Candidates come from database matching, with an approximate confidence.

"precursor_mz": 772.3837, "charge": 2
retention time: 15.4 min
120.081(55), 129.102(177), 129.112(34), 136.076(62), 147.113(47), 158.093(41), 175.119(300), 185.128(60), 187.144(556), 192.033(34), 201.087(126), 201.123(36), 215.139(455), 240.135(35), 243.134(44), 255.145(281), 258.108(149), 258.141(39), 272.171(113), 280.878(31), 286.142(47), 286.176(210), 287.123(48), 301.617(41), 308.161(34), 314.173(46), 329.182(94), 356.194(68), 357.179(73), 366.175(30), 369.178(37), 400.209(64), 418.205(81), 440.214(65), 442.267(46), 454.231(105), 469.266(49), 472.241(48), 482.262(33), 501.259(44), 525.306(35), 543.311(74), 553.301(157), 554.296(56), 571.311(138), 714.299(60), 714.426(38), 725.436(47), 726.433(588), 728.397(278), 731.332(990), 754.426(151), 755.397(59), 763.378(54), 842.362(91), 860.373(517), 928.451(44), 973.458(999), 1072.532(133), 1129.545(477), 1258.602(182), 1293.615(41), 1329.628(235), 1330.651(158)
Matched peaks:
m/z 175.119: y1
m/z 418.205: y3
m/z 731.332: y6
m/z 860.373: y7
m/z 973.458: y8
m/z 1072.532: y9
m/z 1129.545: y10
m/z 1258.602: y11
m/z 1329.628: y12
m/z 215.139: b2
m/z 286.176: b3
m/z 472.241: b5
m/z 571.311: b6
m/z 158.093: y1-NH3
m/z 714.299: y6-NH3
m/z 842.362: y7-H2O
m/z 454.231: b5-H2O
m/z 553.301: b6-H2O
m/z 187.144: a2
m/z 543.311: a6
m/z 763.378: p-H2O^2
m/z 185.128: internal-LA
m/z 201.087: internal-AE
m/z 243.134: internal-IE
m/z 258.108: internal-EQ
m/z 286.142: internal-EGV
m/z 314.173: internal-LAE
m/z 357.179: internal-AEGV
First choice: TLAEGVIEPSEQDR
Confidence: 99%
PTMs: none
Monoisotopic mass: 1542.7526 Da
Intensity explained: 68%
Bonds covered: 9 of 13
Precursor neutral mass: 1542.753 Da
Stretches of unproven order: T1-L2, P9-E11, Q12-D13

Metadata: Cleavage enzyme: trypsin. MS2 spectra: HCD, acquired on Q Exactive HF.